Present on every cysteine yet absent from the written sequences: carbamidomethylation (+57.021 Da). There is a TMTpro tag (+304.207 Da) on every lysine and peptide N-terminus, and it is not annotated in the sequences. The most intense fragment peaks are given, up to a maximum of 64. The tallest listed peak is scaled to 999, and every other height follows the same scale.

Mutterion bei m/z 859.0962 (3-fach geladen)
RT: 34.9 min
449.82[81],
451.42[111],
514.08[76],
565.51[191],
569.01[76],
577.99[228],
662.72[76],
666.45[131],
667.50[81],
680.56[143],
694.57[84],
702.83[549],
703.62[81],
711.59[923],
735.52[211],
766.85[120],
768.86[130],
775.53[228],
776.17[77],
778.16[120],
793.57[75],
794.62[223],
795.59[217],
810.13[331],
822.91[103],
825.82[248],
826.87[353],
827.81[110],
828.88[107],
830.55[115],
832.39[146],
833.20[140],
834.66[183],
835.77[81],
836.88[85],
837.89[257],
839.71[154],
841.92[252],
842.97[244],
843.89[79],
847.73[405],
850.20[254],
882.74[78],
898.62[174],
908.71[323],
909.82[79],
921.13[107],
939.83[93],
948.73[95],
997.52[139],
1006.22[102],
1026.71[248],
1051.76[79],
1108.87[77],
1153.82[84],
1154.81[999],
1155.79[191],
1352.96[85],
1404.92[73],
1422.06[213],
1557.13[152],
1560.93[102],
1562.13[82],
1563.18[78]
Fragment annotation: 451.42 is y1 +K, 565.51 is y2 +N, 680.56 is y3 +D, 794.62 is y4 +N, 908.71 is y5 +N, 1108.87 is y7 +SL, 711.59 is y10^2 +PTD, 775.53 is y11^2 +Q, 839.71 is y12^2 +Q, 921.13 is y13^2 +Y, 735.52 is b4, 898.62 is b5 +Y, 1026.71 is b6 +Q, 514.08 is b6^2, 1154.81 is b7 +Q, 1352.96 is b9 +PT, 778.16 is b11^2 +DS, 834.66 is b12^2 +L, 948.73 is b14^2 +NN, 1006.22 is b15^2 +D, 1404.92 is y10-NH3, 830.55 is y12-H2O^2, 825.82 is b12-H2O^2, 882.74 is b13-H2O^2, 939.83 is b14-H2O^2, 909.82 is y5 iso1, 1155.79 is b7 iso1
Assignment: MNGQYQQPTDSLNNDNK - 99%
PTMs: only the fixed ones
Chemical formula: C95[13C]14H173N27[15N]4O38S
Mass error: +1.5 ppm
Matched intensity: 49%
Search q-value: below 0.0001
Protein match: Ubiquitin carboxyl-terminal hydrolase 22 (USP22, Q9UPT9)
Residues: 446-462
Organism: Homo sapiens
Measured neutral mass: 2574.267 Da

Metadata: Sample origin: Homo sapiens. The sample: strain: Ramos; material: cells. Digestion was done with trypsin. Dissociation method: CID. Expect fragment mass errors of up to 0.5 m/z.